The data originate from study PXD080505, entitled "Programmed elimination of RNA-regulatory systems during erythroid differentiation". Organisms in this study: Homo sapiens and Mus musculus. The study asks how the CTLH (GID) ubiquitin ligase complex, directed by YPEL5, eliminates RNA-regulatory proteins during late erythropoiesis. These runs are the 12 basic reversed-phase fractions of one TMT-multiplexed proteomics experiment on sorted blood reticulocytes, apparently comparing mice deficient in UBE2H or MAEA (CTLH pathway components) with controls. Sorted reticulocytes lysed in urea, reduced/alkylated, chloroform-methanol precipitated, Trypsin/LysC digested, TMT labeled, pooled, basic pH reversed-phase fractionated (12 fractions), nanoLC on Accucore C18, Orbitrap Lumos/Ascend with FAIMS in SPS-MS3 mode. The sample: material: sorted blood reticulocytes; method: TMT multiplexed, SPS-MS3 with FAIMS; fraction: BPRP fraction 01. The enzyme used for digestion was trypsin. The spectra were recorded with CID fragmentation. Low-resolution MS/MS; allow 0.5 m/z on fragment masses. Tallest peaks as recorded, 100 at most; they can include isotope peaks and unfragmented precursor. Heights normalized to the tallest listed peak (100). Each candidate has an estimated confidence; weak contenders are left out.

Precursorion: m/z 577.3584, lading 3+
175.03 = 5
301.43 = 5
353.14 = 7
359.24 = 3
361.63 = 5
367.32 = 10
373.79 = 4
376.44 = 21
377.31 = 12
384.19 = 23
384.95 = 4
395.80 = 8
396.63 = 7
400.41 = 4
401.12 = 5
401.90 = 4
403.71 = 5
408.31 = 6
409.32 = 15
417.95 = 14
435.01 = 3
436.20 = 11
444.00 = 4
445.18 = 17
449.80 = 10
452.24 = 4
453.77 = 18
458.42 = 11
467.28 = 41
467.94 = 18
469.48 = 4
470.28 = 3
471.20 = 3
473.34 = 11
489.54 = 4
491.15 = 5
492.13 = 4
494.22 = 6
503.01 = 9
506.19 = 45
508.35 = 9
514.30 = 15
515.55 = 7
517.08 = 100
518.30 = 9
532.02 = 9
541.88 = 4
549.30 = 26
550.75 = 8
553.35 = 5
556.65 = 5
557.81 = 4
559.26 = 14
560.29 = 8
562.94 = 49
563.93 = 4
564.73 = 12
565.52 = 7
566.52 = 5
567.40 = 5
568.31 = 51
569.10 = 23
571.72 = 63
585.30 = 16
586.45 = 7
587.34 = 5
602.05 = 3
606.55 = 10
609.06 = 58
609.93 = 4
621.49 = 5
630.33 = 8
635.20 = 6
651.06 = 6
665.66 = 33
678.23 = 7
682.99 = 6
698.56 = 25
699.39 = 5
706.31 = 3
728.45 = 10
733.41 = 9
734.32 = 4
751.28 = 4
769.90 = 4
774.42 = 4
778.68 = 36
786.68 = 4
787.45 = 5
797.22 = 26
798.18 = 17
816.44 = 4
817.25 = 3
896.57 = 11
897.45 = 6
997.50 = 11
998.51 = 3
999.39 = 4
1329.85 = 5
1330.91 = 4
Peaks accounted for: 175.03 = y_1 +R, 401.12 = y_3 +PE, 514.30 = y_4 +L, 585.30 = y_5 +A, 698.56 = y_6 +L, 896.57 = y_8 +VV, 997.50 = y_9 +T, 733.41 = b_4, 367.32 = b_4²⁺, 417.95 = b_5²⁺ +T, 467.28 = b_6²⁺ +V, 517.08 = b_7²⁺ +V, 609.06 = b_9²⁺ +LA, 1329.85 = b_10 +L, 665.66 = b_10²⁺, 778.68 = b_12²⁺ +PE, 384.19 = y_3-NH3, 567.40 = y_5-H2O, 458.42 = b_6-H2O²⁺, 568.31 = a_3 or y_10²⁺, 571.72 = precursor-H2O³⁺, 586.45 = y_5 isotope, 699.39 = y_6 isotope, 734.32 = b_4 isotope, 897.45 = y_8 isotope, 998.51 = y_9 isotope, 1330.91 = b_10 isotope
Rank 1: (+229.16)-RPLHTVVLALPER, 0.99
Protein match: Cerebral cavernous malformations protein 2 homolog (Ccm2, Q8K2Y9)
Residues: 40-52
Organism: Mus musculus